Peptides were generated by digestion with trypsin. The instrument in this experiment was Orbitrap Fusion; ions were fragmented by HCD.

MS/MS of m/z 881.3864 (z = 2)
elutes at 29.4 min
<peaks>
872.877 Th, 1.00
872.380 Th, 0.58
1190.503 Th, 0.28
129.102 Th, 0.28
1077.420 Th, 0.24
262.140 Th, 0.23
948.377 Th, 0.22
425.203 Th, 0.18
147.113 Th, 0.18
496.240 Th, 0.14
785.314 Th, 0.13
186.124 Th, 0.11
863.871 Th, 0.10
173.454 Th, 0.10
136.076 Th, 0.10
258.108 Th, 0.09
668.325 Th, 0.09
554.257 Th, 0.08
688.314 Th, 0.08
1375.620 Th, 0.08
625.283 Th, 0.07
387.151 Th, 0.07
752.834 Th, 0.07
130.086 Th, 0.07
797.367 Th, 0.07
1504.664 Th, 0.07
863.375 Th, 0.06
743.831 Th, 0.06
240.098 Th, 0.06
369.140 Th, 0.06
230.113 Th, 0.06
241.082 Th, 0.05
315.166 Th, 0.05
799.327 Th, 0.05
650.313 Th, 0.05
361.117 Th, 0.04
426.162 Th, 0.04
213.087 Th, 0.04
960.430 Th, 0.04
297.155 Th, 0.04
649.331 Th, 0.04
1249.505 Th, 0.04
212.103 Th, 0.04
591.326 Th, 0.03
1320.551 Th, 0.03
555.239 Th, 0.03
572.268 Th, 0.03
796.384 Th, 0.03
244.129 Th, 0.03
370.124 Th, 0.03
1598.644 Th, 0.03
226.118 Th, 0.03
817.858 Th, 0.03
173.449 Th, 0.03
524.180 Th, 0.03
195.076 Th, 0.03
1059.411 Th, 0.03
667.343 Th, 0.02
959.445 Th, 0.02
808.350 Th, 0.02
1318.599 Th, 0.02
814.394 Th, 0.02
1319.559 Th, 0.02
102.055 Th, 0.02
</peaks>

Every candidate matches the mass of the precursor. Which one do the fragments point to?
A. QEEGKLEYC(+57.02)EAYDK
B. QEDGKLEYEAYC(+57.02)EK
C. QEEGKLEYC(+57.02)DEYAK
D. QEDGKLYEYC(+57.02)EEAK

A - QEEGKLEYC(+57.02)EAYDK.

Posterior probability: 99%
Annotated peaks: 102.06 -> E immonium; 129.10 -> y1-H2O; 130.09 -> y1-NH3; 136.08 -> Y immonium; 147.11 -> y1; 186.12 -> internal GK; 230.11 -> a2; 240.10 -> b2-H2O; 241.08 -> b2-NH3; 244.13 -> y2-H2O; 258.11 -> b2; 262.14 -> y2; 297.16 -> internal EGK-H2O; 315.17 -> internal EGK; 361.12 -> internal C(+57.02)EA; 369.14 -> b3-H2O; 370.12 -> b3-NH3; 387.15 -> b3; 425.20 -> y3; 426.16 -> b4-H2O; 496.24 -> y4; 524.18 -> internal YC(+57.02)EA; 554.26 -> b5-H2O; 555.24 -> b5-NH3; 572.27 -> b5; 625.28 -> y5; 667.34 -> b6-H2O; 668.33 -> b6-NH3; 688.31 -> y11^2+; 743.83 -> y12-H2O^2+; 752.83 -> y12^2+; 785.31 -> y6; 796.38 -> b7-H2O; 797.37 -> b7-NH3; 799.33 -> b13-H2O^2+; 808.35 -> y13-H2O^2+; 814.39 -> b7; 872.38 -> p-H2O^2+; 872.88 -> p-NH3^2+; 948.38 -> y7; 959.45 -> b8-H2O; 960.43 -> b8-NH3; 1059.41 -> y8-H2O; 1077.42 -> y8; 1190.50 -> y9; 1249.51 -> b10-NH3; 1318.60 -> y10; 1319.56 -> b11-H2O; 1320.55 -> b11-NH3; 1375.62 -> y11; 1504.66 -> y12; 1598.64 -> b13-NH3